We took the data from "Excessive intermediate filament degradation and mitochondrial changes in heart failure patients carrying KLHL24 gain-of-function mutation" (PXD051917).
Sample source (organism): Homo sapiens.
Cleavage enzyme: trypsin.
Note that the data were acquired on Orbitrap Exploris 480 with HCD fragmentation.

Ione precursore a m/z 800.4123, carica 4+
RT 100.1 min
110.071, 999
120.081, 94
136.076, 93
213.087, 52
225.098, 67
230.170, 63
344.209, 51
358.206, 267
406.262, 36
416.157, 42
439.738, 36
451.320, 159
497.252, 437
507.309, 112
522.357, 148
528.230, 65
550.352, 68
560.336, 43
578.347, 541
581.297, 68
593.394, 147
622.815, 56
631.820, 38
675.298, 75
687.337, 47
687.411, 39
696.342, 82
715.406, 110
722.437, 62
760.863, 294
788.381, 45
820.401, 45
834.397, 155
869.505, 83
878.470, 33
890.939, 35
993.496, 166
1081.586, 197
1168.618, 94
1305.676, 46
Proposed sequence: (tmtpro)-TTAHYDPATEEFIIHSPDFEAAK(tmtpro)
ID confidence: almost certain
Explained intensity: 96%
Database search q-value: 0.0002
From protein: Peroxisomal acyl-coenzyme A oxidase 3 (ACOX3, O15254)
Species: Homo sapiens
Peaks accounted for: 110.071 (imm(H)) | 120.081 (imm(F)) | 136.076 (imm(Y)) | 213.087 (int. DP) | 225.098 (int. HS) | 358.206 (b4(2+)) | 406.262 (b1) | 416.157 (int. HYD) | 439.738 (b5(2+)) | 451.320 (y1) | 497.252 (b6(2+)) | 507.309 (b2) | 522.357 (y2) | 528.230 (int. PATEE) | 550.352 (a3) | 560.336 (b3-H2O) | 578.347 (b3) | 581.297 (b8(2+)) | 593.394 (y3) | 622.815 (b9-H2O(2+)) | 631.820 (b9(2+)) | 675.298 (int. PATEEF) | 687.337 (b10-H2O(2+)) | 687.411 (a4) | 696.342 (b10(2+)) | 715.406 (b4) | 722.437 (y4) | 760.863 (b11(2+)) | 834.397 (b12(2+)) | 869.505 (y5) | 878.470 (b5) | 890.939 (b13(2+)) | 993.496 (b6) | 1081.586 (y7) | 1168.618 (y8) | 1305.676 (y9)